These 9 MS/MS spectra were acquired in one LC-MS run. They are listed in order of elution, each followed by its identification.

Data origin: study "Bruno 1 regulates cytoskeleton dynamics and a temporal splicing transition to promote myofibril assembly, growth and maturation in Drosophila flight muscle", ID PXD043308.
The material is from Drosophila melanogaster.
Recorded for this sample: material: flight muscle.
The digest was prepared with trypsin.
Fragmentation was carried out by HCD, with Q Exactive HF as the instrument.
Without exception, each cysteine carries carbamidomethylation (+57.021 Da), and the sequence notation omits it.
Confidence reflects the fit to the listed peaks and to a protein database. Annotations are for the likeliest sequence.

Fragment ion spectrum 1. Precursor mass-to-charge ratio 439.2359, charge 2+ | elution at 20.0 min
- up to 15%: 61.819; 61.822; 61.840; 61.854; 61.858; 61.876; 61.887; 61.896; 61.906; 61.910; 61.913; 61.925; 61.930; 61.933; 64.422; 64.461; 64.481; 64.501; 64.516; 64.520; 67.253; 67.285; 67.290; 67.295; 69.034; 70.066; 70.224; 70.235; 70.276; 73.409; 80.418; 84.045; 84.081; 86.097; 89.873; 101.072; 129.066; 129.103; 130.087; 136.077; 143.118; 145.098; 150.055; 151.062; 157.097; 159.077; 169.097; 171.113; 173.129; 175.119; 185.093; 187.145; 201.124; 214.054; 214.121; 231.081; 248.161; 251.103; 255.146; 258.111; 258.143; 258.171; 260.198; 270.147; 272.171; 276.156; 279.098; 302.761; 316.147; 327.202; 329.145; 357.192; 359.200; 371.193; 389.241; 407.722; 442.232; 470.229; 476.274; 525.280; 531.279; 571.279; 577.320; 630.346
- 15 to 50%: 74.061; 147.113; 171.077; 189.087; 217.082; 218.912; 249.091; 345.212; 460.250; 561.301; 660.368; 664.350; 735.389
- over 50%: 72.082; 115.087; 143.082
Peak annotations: 74.06 -> imm. T, 84.05 -> imm. E-H2O, 84.08 -> imm. K-NH3, 86.10 -> imm. L/I, 115.09 -> a2+, 129.10 -> y1-H2O+, 130.09 -> y1-NH3+, 143.08 -> b2+, 147.11 -> y1+, 214.12 -> b3+, 258.14 -> y2-H2O+, 276.16 -> y2+, 389.24 -> y3+, 476.27 -> y4+, 577.32 -> y5+, 664.35 -> y6+, 735.39 -> y7+
Leading candidate: AAASTSLEK
Confidence in the match: 0.99
Elemental formula: C36H64N10O15
Precursor mass error: +2.3 ppm
Bond coverage: 7 of 8
Peptide ends: one end was not made by the enzyme

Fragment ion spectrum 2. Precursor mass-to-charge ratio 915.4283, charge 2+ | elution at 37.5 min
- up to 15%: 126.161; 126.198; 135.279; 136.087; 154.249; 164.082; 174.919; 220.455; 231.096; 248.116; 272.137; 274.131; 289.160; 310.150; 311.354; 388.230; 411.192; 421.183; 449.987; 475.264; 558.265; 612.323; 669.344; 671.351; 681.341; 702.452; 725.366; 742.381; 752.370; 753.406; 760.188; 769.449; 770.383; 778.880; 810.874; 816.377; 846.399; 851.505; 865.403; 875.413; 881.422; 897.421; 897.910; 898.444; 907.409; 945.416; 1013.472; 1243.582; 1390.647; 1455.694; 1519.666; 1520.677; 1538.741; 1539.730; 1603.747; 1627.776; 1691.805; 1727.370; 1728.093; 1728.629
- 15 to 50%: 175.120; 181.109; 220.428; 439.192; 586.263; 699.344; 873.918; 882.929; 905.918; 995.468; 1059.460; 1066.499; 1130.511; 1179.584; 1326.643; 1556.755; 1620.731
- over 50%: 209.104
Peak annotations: 175.12 -> y1+, 181.11 -> a2+, 209.10 -> b2+, 231.10 -> TE internal, 272.14 -> y2-NH3+, 289.16 -> y2+, 310.15 -> b3+, 388.23 -> y3+, 421.18 -> b4-H2O+, 439.19 -> b4+, 475.26 -> y4+, 558.27 -> a5+, 586.26 -> b5+, 612.32 -> y5+, 669.34 -> y6+, 671.35 -> a6+, 681.34 -> b6-H2O+, 699.34 -> b6+, 752.37 -> b7-H2O+, 770.38 -> b7+, 778.88 -> y14-CH4SO++, 810.87 -> y14++, 816.38 -> y7+, 846.40 -> y15++, 881.42 -> y8-CH4SO+, 882.93 -> p-CH4SO++, 905.92 -> p-H2O++, 945.42 -> y8+, 995.47 -> b9-H2O+, 1013.47 -> b9+, 1059.46 -> y9+, 1066.50 -> y10-CH4SO+, 1130.51 -> y10+, 1179.58 -> y11-CH4SO+, 1243.58 -> y11+, 1390.65 -> y12+, 1455.69 -> y13-CH4SO+, 1519.67 -> y13+, 1520.68 -> y13+ 13C, 1603.75 -> y14-NH3+, 1620.73 -> y14+, 1627.78 -> y15-CH4SO+, 1691.81 -> y15+
Leading candidate: HATEFLANEM(ox)GHSVNR with an M+1 precursor
Confidence in the match: 0.99
Elemental formula: C76H117N25O26S
Bond coverage: 15 of 15
Protein match: Glycerol-3-phosphate dehydrogenase (Gpo1, Q7K569)
Residues: 589-604

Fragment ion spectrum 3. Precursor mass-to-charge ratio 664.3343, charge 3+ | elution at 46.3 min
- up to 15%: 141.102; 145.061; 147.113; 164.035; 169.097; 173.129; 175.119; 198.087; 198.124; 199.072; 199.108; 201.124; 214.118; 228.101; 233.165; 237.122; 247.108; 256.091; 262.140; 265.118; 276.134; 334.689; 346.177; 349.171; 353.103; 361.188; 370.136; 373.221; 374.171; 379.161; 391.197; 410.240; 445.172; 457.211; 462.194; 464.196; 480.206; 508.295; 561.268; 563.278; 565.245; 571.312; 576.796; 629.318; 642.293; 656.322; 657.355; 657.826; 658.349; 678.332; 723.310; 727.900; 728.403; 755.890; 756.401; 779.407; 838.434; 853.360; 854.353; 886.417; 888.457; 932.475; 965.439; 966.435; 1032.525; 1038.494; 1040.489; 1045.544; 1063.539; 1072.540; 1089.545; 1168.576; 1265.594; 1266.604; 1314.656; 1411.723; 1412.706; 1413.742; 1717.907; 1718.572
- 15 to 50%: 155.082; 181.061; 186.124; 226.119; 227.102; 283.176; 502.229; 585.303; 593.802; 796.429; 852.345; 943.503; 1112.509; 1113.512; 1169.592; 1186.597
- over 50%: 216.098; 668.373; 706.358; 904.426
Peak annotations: 147.11 -> y1+, 198.09 -> b2-H2O+, 199.07 -> b2-NH3+, 216.10 -> b2+, 226.12 -> PGA internal, 262.14 -> y2+, 283.18 -> PGK internal, 349.17 -> y3+, 379.16 -> b3+, 462.19 -> b4-H2O+, 464.20 -> y4+, 480.21 -> b4+, 561.27 -> b5-H2O+, 565.25 -> y5+, 593.80 -> y11++, 629.32 -> y12++, 657.83 -> y13++, 678.33 -> y6+, 706.36 -> y14++, 755.89 -> y15++, 886.42 -> y8-H2O+, 904.43 -> y8+, 1032.53 -> y9+, 1089.55 -> y10+, 1168.58 -> y11-H2O+, 1186.60 -> y11+, 1314.66 -> y13+, 1411.72 -> y14+
Leading candidate: SQYTVPGAPGKPELTDSDK with an M+1 precursor
Confidence in the match: 0.99
Elemental formula: C86H136N22O32
Bond coverage: 16 of 18
Protein match: Bent, isoform F (bt, D1YSG0)
Residues: 6057-6075

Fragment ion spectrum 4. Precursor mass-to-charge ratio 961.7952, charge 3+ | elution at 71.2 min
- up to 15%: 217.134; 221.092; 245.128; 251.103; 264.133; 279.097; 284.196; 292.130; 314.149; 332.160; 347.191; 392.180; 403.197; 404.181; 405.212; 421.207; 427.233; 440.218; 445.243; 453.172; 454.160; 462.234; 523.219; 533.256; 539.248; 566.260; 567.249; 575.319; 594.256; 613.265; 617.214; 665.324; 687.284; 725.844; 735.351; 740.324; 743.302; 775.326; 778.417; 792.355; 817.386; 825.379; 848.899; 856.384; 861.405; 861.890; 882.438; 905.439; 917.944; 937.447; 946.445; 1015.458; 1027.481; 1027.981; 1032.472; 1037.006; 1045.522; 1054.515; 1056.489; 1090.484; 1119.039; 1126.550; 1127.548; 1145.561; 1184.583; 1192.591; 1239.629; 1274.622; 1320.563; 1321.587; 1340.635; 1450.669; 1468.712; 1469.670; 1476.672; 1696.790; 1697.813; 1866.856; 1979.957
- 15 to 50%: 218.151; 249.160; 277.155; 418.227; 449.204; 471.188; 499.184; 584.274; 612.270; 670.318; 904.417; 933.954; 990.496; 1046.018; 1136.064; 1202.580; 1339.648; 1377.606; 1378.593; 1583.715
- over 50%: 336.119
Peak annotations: 218.15 -> y2+, 221.09 -> b2+, 249.16 -> YL-CO internal, 251.10 -> DY-CO internal, 264.13 -> YQ-CO internal, 277.16 -> YL internal, 279.10 -> DY internal, 284.20 -> LGL internal, 292.13 -> YQ internal, 336.12 -> b3+, 347.19 -> y3+, 392.18 -> DYL internal, 405.21 -> LYQ internal, 418.23 -> y4+, 440.22 -> YLY internal, 449.20 -> GDYL internal, 453.17 -> HDAE internal, 462.23 -> YQLG internal, 471.19 -> a4+, 499.18 -> b4+, 533.26 -> y5+, 584.27 -> a5+, 594.26 -> b5-H2O+, 612.27 -> b5+, 670.32 -> y6+, 725.84 -> y13-H2O++, 775.33 -> b6+, 792.36 -> y14++, 817.39 -> y7+, 848.90 -> y15++, 904.42 -> y8+, 905.44 -> y16++, 933.95 -> y17++, 990.50 -> y18++, 1015.46 -> y9-NH3+, 1032.47 -> y9+, 1045.52 -> y19-H2O++, 1046.02 -> y19-NH3++, 1054.52 -> y19++, 1127.55 -> y10-H2O+, 1136.06 -> y20++, 1145.56 -> y10+, 1184.58 -> y11-H2O+, 1192.59 -> y21++, 1202.58 -> y11+, 1339.65 -> y12+, 1450.67 -> y13-H2O+, 1583.72 -> y14+, 1696.79 -> y15+, 1979.96 -> y18+
Leading candidate: YGDYLYQLGLIDEHGLQSFHDAEAK with an M+1 precursor
Confidence in the match: 0.99
Elemental formula: C131H188N32O42
Bond coverage: 21 of 24
Protein match: Carboxypeptidase (anon-WO02059370.13, Q9VDT5)
Residues: 263-287

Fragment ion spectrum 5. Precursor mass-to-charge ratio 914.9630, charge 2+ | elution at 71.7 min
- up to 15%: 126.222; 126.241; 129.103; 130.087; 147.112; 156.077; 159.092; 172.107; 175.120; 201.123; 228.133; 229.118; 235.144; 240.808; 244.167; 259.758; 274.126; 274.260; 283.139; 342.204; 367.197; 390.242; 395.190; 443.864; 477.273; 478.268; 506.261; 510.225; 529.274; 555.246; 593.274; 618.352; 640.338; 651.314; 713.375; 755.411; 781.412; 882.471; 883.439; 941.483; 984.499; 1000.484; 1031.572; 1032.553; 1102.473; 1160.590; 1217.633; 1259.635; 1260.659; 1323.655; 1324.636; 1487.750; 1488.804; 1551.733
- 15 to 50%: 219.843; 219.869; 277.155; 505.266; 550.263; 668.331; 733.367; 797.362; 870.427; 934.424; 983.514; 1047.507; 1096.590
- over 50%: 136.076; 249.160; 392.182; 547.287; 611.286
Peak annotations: 129.10 -> y1-H2O+, 130.09 -> y1-NH3+, 136.08 -> imm. Y, 147.11 -> y1+, 159.09 -> imm. W, 201.12 -> LD-CO internal, 229.12 -> LD internal, 249.16 -> a2+, 277.16 -> b2+, 342.20 -> LDL internal, 367.20 -> y3+, 390.24 -> LYL internal, 392.18 -> b3+, 477.27 -> a4+, 505.27 -> b4+, 547.29 -> y5-CH4SO+, 611.29 -> y5+, 640.34 -> a5+, 668.33 -> b5+, 733.37 -> y6-CH4SO+, 781.41 -> b6+, 797.36 -> y6+, 870.43 -> y7-CH4SO+, 934.42 -> y7+, 983.51 -> y8-CH4SO+, 1047.51 -> y8+, 1096.59 -> y9-CH4SO+, 1160.59 -> y9+, 1217.63 -> b9+, 1323.66 -> y10+
Leading candidate: YLDLYLIHWPM(ox)GYK with an M+1 precursor
Confidence in the match: 0.99
Elemental formula: C90H126N18O21S
Bond coverage: 10 of 13
Protein match: Aldo-keto reductase 1B (Ar1, M9PF61)
Residues: 139-152

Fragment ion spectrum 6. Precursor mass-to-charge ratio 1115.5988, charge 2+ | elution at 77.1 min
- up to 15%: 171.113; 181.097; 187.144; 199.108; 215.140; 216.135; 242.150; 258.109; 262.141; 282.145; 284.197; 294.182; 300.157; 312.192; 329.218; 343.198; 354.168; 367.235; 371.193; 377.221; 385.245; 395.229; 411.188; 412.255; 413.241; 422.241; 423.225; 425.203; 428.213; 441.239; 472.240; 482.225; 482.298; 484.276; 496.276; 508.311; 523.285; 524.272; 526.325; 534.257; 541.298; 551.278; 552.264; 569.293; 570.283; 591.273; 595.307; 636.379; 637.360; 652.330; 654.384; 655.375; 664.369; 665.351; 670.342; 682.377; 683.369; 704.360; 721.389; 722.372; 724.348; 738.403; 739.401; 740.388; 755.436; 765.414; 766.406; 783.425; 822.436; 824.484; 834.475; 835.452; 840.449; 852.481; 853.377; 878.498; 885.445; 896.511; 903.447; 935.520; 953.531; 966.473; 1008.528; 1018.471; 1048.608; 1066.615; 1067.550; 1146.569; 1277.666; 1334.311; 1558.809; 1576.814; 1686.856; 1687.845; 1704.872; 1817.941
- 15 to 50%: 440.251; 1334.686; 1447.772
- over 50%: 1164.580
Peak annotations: 171.11 -> LG internal, 181.10 -> TP-H2O internal, 187.14 -> a2+, 199.11 -> TP internal, 215.14 -> b2+, 242.15 -> LQ internal, 258.11 -> QE internal, 262.14 -> y2+, 282.15 -> TPT-H2O internal, 284.20 -> a3+, 294.18 -> b3-H2O+, 300.16 -> TPT internal, 312.19 -> b3+, 343.20 -> TLQ internal, 371.19 -> LQE internal, 385.25 -> a4+, 395.23 -> b4-H2O+, 413.24 -> b4+, 425.20 -> y3+, 428.21 -> QELG internal, 440.25 -> PTLQ internal, 472.24 -> TLQE internal, 482.23 -> y4+, 484.28 -> LQEL internal, 508.31 -> b5-H2O+, 526.33 -> b5+, 569.29 -> PTLQE internal, 595.31 -> y5+, 636.38 -> b6-H2O+, 637.36 -> b6-NH3+, 654.38 -> b6+, 682.38 -> PTLQEL internal, 724.35 -> y6+, 755.44 -> a7+, 765.41 -> b7-H2O+, 766.41 -> b7-NH3+, 783.43 -> b7+, 878.50 -> b8-H2O+, 896.51 -> b8+, 935.52 -> b9-H2O+, 953.53 -> b9+, 966.47 -> y8+, 1008.53 -> y18++, 1048.61 -> b10-H2O+, 1066.62 -> b10+, 1146.57 -> y10-H2O+, 1164.58 -> y10+, 1277.67 -> y11+, 1334.69 -> y12+, 1447.77 -> y13+, 1558.81 -> y14-H2O+, 1576.81 -> y14+, 1686.86 -> y15-H2O+, 1687.85 -> y15-NH3+, 1704.87 -> y15+, 1817.94 -> y16+
Leading candidate: ITPTLQELGIPTIEELGYDK
Confidence in the match: 0.99
Elemental formula: C101H164N22O34
Precursor mass error: +2.2 ppm
Bond coverage: 15 of 19
Protein match: Cytochrome c oxidase subunit 5A, mitochondrial (COX5A, Q94514)
Residues: 119-138

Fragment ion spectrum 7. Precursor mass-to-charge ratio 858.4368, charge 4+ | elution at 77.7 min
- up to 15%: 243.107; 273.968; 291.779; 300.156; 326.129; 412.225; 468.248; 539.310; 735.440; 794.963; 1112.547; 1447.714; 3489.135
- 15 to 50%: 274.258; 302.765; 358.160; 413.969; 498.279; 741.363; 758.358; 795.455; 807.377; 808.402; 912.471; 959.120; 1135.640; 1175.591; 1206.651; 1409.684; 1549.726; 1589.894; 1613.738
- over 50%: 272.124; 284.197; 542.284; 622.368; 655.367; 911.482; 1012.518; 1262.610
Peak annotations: 284.20 -> b3+, 498.28 -> y4+, 741.36 -> y6+, 807.38 -> y14++, 911.48 -> y8+, 1012.52 -> y9+, 1175.59 -> y10+, 1262.61 -> y11+, 1409.68 -> y12+, 1613.74 -> y14+
Leading candidate: LVALGTPGTWDHIVNQIGM(ox)FSYTGLNESHVR with an M+2 precursor
Confidence in the match: 0.85
Elemental formula: C153H234N42O46S
Bond coverage: 9 of 30
Protein match: Aspartate aminotransferase, cytoplasmic (Got1, Q8IHB4)
Residues: 366-396

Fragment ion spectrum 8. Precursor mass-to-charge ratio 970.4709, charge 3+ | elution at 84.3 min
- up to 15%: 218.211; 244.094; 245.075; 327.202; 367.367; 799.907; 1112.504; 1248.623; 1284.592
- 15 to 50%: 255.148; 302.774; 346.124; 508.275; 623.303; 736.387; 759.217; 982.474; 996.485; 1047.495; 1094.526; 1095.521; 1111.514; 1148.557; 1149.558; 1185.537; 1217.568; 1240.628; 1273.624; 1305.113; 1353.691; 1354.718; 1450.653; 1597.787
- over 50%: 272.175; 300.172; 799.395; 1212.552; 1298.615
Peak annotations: 245.08 -> DE internal, 272.18 -> a2+, 300.17 -> b2+, 346.12 -> TDE internal, 508.28 -> y4+, 623.30 -> y5+, 736.39 -> y6+, 799.40 -> b13++, 996.49 -> y8+, 1047.50 -> y9-CH4SO+, 1111.51 -> y9+, 1212.55 -> y10+, 1240.63 -> b10+, 1305.11 -> y22++, 1353.69 -> b11+, 1597.79 -> b13+
Leading candidate: WLLGQLERDEIEDVTDEMLDTM(ox)IK with an M+1 precursor
Confidence in the match: 0.90
Elemental formula: C125H202N30O45S2
Bond coverage: 10 of 23
Protein match: Hulk, isoform F (hlk, E1JGY6)
Residues: 373-396

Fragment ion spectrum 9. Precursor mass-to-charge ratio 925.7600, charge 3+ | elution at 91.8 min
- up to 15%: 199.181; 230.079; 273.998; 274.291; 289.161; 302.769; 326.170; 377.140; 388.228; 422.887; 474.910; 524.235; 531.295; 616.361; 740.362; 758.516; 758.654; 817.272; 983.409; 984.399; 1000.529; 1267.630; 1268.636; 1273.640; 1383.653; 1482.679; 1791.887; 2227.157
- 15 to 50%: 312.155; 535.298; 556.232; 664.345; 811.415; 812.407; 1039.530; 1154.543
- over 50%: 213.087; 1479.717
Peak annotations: 213.09 -> PD internal, 230.08 -> b2+, 289.16 -> y2+, 312.16 -> PDV internal, 326.17 -> LPD internal, 377.14 -> b3+, 388.23 -> y3+, 524.24 -> PDVPD internal, 535.30 -> y4+, 664.35 -> y5+, 740.36 -> y12++, 811.42 -> y6+, 983.41 -> b9+, 1039.53 -> y8+, 1154.54 -> y9+, 1267.63 -> y10+, 1268.64 -> y10+ 13C, 1479.72 -> y12+
Leading candidate: DNFDSYGALPDVPDIDDLFEFVNR with an M+2 precursor
Confidence in the match: 0.98
Elemental formula: C125H177N29O43
Bond coverage: 12 of 23
Protein match: LP01144p (Dmel\CG12003, Q8MSA5)
Residues: 120-143